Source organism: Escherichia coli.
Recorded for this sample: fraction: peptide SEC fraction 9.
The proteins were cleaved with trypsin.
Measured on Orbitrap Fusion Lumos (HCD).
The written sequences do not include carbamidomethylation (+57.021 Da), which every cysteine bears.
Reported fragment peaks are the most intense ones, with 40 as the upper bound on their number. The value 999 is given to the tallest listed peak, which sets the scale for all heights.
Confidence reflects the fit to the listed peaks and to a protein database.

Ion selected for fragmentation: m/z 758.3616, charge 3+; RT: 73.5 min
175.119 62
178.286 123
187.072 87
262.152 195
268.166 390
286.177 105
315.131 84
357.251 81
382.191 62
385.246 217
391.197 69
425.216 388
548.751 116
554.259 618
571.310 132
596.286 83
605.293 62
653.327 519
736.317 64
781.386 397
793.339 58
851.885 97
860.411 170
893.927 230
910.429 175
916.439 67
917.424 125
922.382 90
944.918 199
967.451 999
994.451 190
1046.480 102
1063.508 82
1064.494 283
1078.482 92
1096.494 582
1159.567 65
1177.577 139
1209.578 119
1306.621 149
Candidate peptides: {"ATIVN[Deamidated]AGSSDFLEGEQVEYSR": "95%"}
Mods: deamidation on N5; Formula: C97H149N25O38; Theoretical neutral mass: 2272.0495 Da; Precursor mass error: +5.9 ppm; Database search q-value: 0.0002; Protein match: DNA-directed RNA polymerase subunit beta' (rpoC, P0A8T8); Location: 1264-1284
Fragment ions: y1+ 175.119; internal N[Deamidated]A 187.072; y2+ 262.152; b3-H2O+ 268.166; b3+ 286.177; internal GEQ 315.131; a4+ 357.251; y6-H2O++ 382.191; b4+ 385.246; y6++ 391.197; y3+ 425.216; y9++ 548.751; y4+ 554.259; b6+ 571.310; y10-H2O++ 596.286; y10++ 605.293; y5+ 653.327; y6+ 781.386; y15++ 851.885; y7+ 910.429; b10+ 917.424; y17++ 944.918; y8+ 967.451; y18++ 994.451; b11-H2O+ 1046.480; b11+ 1064.494; y9-H2O+ 1078.482; y9+ 1096.494; b12-H2O+ 1159.567; b12+ 1177.577; y10+ 1209.578; b13+ 1306.621